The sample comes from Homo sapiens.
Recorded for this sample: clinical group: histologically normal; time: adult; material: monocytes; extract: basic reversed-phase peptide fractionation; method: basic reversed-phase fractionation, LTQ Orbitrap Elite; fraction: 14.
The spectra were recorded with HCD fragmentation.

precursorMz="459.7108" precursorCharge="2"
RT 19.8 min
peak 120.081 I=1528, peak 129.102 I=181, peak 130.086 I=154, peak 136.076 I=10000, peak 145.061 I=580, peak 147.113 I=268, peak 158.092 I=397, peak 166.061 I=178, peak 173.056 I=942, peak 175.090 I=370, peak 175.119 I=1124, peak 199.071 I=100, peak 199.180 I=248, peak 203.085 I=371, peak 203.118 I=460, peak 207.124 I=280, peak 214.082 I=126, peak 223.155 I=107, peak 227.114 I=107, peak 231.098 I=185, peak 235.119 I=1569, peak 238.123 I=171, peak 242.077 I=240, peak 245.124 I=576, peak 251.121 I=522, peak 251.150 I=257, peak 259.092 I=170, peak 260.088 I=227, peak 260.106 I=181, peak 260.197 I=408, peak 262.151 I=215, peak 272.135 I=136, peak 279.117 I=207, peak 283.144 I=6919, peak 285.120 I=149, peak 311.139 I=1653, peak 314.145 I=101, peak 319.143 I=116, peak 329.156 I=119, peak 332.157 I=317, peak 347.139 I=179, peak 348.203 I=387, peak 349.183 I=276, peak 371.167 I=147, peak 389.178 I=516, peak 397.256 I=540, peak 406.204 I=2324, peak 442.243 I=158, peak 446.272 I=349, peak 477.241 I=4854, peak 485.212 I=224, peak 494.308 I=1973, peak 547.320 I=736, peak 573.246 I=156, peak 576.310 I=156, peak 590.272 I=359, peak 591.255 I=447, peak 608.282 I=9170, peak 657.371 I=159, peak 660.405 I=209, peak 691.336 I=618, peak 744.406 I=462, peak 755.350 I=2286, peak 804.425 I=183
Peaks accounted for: y1 at 175.119, y2 at 262.151, y3 at 349.183, y4 at 406.204, y5 at 477.241, y6 at 608.282, y7 at 755.350, b2 at 311.139, y1-NH3 at 158.092, y2-NH3 at 245.124, y3-NH3 at 332.157, y4-NH3 at 389.178, y6-H2O at 590.272, y6-NH3 at 591.255, a2 at 283.144, int(GS) at 145.061, int(MA-CO) at 175.090, int(MA) at 203.085, int(FM-CO) at 251.121, int(MAG) at 260.106, int(FM) at 279.117, int(MAGS) at 347.139, imm F at 120.081, imm Y at 136.076
Candidates:
  YFMAGSSR (99%)
Chemical formula: C40H59N11O12S
Theoretical neutral mass: 917.4065 Da
Precursor error: +0.6 ppm
Explained intensity: 77%
Organism: Homo sapiens
Precursor neutral mass: 917.407 Da
Residues whose order the peaks leave open: none